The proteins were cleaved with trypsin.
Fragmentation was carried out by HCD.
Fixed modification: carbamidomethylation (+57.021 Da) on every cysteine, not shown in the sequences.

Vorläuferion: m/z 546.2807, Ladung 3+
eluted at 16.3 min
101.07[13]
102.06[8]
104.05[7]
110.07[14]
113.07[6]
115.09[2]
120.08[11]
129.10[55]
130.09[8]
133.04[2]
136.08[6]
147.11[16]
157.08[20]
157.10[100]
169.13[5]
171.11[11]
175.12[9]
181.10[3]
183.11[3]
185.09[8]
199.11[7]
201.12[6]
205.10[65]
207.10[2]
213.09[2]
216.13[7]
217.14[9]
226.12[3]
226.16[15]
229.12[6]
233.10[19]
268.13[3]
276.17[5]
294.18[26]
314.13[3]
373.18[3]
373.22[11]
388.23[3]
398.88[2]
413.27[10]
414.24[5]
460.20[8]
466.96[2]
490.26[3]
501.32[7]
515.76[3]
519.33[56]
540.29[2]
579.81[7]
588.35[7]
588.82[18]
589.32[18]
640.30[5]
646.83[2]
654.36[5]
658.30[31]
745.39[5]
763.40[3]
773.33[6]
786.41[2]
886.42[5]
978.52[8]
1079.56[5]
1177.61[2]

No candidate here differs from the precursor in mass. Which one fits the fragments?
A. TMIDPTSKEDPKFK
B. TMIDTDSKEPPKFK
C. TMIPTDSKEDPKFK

TMIDPTSKEDPKFK, option A.

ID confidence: confident, 99%
Fragment ions:
m/z 147.11: y1
m/z 294.18: y2
m/z 519.33: y4
m/z 763.40: y6
m/z 978.52: y8
m/z 1079.56: y9
m/z 540.29: y9²⁺
m/z 588.82: y10²⁺
m/z 233.10: b2
m/z 129.10: y1-H2O
m/z 130.09: y1-NH3
m/z 276.17: y2-H2O
m/z 501.32: y4-H2O
m/z 745.39: y6-H2O
m/z 579.81: y10-H2O²⁺
m/z 205.10: a2
m/z 314.13: int. DPT
m/z 373.22: int. PKF
m/z 414.24: int. PTSK
m/z 460.20: int. SKED
m/z 658.30: int. PTSKED
m/z 102.06: immonium E
m/z 104.05: immonium M
m/z 120.08: immonium F
m/z 589.32: y10²⁺ M+1